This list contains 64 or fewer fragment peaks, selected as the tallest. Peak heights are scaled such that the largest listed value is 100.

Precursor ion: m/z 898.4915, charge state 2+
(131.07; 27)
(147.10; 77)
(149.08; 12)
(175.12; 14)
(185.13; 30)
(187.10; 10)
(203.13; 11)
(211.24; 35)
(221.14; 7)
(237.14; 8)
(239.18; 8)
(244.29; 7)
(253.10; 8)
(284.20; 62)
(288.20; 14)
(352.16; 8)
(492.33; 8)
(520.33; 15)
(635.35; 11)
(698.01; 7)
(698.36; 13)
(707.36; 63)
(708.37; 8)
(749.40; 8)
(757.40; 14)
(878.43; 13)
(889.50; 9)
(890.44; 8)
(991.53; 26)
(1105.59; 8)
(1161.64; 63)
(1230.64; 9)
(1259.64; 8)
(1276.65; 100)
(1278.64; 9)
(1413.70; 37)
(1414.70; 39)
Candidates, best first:
* LAVVHN(deam)GIIENFAELR [high]
Formula: C81H130N22O24
Precursor mass error: +3.1 ppm
Matched intensity: 67%
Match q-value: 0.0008
Precursor neutral mass: 1794.968 Da
Marked peaks: [(175.12, "y1"), (185.13, "b2"), (237.14, "int(VH)"), (253.10, "int(HN(deam))"), (284.20, "b3"), (288.20, "y2"), (352.16, "int(VHN(deam))"), (520.33, "b5"), (635.35, "b6"), (698.36, "y12-H2O++"), (707.36, "y12++"), (749.40, "y6"), (878.43, "y7"), (889.50, "precursor-H2O++"), (991.53, "y8"), (1161.64, "b11"), (1259.64, "y11-NH3"), (1276.65, "y11"), (1413.70, "y12"), (1414.70, "y12 iso1")]

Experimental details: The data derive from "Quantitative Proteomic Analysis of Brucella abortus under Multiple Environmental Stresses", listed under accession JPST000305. Sample origin: Brucella abortus. Recorded for this sample: strain: 104-M; material: cells. The proteins were cleaved with trypsin. The instrument used was Q Exactive.